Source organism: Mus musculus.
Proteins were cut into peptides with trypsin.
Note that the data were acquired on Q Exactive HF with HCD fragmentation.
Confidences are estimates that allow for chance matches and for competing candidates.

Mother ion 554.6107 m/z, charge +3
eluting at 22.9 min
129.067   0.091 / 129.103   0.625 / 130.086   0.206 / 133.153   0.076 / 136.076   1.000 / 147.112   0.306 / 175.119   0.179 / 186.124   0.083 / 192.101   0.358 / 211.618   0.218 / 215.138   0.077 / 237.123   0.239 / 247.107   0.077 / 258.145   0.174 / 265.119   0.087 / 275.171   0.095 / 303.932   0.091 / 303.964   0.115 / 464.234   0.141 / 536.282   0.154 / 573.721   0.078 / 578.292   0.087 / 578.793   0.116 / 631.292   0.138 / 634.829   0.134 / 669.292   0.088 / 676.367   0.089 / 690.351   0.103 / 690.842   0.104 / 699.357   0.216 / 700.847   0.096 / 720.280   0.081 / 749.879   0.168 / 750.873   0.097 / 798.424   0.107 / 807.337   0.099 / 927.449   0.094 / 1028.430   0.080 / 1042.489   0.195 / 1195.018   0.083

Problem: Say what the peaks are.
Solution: 147.112: y1, 275.171: y2, 798.424: y6, 927.449: y7, 464.234: y7^2, 1042.489: y8, 578.292: y9^2, 634.829: y10^2, 699.357: y11^2, 749.879: y12^2, 265.119: b2, 129.103: y1-H2O, 130.086: y1-NH3, 258.145: y2-NH3, 690.351: y11-H2O^2, 690.842: y11-NH3^2, 247.107: b2-H2O, 237.123: a2, 136.076: imm. Y, 578.793: y9^2 isotope

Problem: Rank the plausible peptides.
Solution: YTELLDEHRTEQK (prob. 0.99)

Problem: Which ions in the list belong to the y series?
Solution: y1, y2, y6, y7, y8, y9, y10, y11 and y12.

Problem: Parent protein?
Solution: Beta-taxilin (Txlnb, Q8VBT1), residues 172 to 184.